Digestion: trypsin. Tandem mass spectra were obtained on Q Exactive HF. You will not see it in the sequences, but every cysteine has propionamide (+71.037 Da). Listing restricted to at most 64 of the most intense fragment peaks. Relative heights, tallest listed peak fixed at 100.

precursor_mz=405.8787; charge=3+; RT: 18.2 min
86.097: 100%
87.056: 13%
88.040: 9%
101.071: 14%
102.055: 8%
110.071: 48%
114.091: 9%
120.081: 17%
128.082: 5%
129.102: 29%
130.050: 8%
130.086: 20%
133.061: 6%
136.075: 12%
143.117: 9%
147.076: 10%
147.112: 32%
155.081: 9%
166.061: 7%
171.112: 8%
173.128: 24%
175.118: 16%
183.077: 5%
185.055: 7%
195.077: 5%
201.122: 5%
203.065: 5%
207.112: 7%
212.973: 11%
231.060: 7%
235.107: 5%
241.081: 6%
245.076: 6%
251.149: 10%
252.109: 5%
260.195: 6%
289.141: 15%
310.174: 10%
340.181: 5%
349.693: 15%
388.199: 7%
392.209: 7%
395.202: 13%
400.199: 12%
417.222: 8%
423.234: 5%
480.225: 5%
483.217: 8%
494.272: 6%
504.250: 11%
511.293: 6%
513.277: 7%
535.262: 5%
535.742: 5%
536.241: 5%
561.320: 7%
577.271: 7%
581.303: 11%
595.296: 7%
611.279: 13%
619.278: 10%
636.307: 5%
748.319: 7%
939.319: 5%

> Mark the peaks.
147.11,y1
260.20,y2
511.29,y4
392.21,y7(2+)
183.08,b2
577.27,b6
289.14,b6(2+)
535.26,b10(2+)
129.10,y1-H2O
130.09,y1-NH3
494.27,y4-NH3
340.18,y6-NH3(2+)
155.08,a2
400.20,precursor-NH3(3+)
395.20,internal LHSG
86.10,immonium L/I
87.06,immonium N
101.07,immonium Q
110.07,immonium H

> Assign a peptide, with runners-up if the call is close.
[Gln->pyro-Glu]-QALHSGQNHLK 0.99

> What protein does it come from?
Delta-1-pyrroline-5-carboxylate synthase (ALDH18A1, Q2KJH7), residues 139 to 149.

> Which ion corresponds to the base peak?
Peak at m/z 86.097, assigned immonium L/I: the immonium ion of leucine or isoleucine.